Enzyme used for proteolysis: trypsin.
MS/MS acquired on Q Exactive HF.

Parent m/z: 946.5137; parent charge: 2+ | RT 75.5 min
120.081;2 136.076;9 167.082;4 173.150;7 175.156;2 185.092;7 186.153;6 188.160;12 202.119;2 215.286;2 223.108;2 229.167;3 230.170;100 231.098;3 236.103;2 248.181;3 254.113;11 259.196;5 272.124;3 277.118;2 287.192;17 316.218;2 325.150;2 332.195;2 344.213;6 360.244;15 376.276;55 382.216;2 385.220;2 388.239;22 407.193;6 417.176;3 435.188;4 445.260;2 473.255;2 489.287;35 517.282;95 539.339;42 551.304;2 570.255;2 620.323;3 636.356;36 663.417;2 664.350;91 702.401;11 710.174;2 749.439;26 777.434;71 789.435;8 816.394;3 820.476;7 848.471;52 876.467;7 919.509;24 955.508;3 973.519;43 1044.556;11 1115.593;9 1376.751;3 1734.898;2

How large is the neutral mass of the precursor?
Evaluating 2 × (m/z − 1.00728) gives 1891.013 Da.

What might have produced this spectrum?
{"[+229.1629]-GTEFLAAPSSYYK[+229.1629]": "99%"}

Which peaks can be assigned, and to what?
y1 at 376.276; y2 at 539.339; y3 at 702.401; y4 at 789.435; y5 at 876.467; y6 at 973.519; y7 at 1044.556; y8 at 1115.593; b1 at 287.192; b2 at 388.239; b3 at 517.282; b4 at 664.350; b5 at 777.434; b6 at 848.471; b7 at 919.509; y6-H2O at 955.508; a1 at 259.196; a2 at 360.244; a3 at 489.287; a4 at 636.356; a5 at 749.439; a6 at 820.476; int PS-H2O at 167.082; int PS at 185.092; int TE at 231.098; int PSS-H2O at 254.113; int PSS at 272.124; int EF at 277.118; int FLA at 332.195; int PSSY at 435.188; imm. F at 120.081; imm. Y at 136.076; tag ion at 230.170

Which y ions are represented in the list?
y1, y2, y3, y4, y5, y6, y7 and y8.